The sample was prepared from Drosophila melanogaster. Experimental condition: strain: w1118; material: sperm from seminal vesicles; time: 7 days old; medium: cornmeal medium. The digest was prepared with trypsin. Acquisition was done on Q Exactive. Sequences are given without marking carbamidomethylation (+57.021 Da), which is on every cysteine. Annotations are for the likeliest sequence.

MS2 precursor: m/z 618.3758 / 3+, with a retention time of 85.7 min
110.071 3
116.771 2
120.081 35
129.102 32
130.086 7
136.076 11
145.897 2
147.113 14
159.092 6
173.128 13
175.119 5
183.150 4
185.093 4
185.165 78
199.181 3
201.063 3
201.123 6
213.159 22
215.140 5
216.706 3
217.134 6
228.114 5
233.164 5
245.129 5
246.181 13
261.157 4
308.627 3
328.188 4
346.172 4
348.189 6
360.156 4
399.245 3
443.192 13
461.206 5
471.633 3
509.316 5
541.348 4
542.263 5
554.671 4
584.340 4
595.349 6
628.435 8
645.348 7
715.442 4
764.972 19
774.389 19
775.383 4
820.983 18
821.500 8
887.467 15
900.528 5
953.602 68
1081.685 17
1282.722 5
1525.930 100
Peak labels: 147.113 is y1, 246.181 is y2, 628.435 is y6, 953.602 is y9, 1081.685 is y10, 541.348 is y10(2+), 1525.930 is y14, 509.316 is y14(3+), 820.983 is y15(2+), 213.159 is b2, 328.188 is b3, 900.528 is b8, 129.102 is y1-18, 130.086 is y1-17, 185.165 is a2, 173.128 is int. TV-28, 201.123 is int. TV, 217.134 is int. PF-28, 245.129 is int. PF, 346.172 is int. PFT, 348.189 is int. FTV, 360.156 is int. DPF, 461.206 is int. DPFT, 120.081 is immonium F
Ranking:
#1 VIDPFTVKPLDVGLIVK (fairly confident, 90%)
Modified residues: none
Calculated monoisotopic mass: 1852.1074 Da
Precursor mass error: -1.0 ppm
Cleavages seen: 7 of 16
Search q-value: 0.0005
Measured neutral mass: 1852.106 Da